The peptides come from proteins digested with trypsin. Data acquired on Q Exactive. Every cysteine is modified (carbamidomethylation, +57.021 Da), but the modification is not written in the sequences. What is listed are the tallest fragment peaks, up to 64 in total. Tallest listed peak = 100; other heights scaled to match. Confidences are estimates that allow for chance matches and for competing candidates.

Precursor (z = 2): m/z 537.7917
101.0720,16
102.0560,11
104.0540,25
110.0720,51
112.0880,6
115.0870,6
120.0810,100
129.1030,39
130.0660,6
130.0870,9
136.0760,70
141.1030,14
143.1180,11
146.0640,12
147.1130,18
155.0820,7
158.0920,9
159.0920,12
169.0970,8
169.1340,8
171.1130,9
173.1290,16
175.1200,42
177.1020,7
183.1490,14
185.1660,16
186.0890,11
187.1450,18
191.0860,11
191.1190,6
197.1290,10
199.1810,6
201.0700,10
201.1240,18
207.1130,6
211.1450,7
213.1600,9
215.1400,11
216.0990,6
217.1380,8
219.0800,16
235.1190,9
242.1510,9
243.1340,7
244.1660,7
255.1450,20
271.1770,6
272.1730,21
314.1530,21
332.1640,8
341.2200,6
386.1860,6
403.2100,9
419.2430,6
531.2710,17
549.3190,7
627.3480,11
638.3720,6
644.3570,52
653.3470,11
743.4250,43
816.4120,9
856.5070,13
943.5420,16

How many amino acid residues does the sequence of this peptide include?
Length: 9 residues.

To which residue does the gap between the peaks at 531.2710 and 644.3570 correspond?
Difference 113.0860, in line with leucine or isoleucine (L/I) (residue mass 113.0841).

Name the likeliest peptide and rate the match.
  MSIVLQMPR, confident, 99%

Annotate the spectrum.
175.1200: y(1)
272.1730: y(2)
403.2100: y(3)
531.2710: y(4)
644.3570: y(5)
743.4250: y(6)
856.5070: y(7)
943.5420: y(8)
219.0800: b(2)
332.1640: b(3)
158.0920: y(1)-NH3
255.1450: y(2)-NH3
386.1860: y(3)-NH3
201.0700: b(2)-H2O
314.1530: b(3)-H2O
191.0860: a(2)
341.2200: internal-VLQ
101.0720: Q immonium
104.0540: M immonium
112.0880: R-NH3 immonium

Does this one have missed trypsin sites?
Zero missed sites.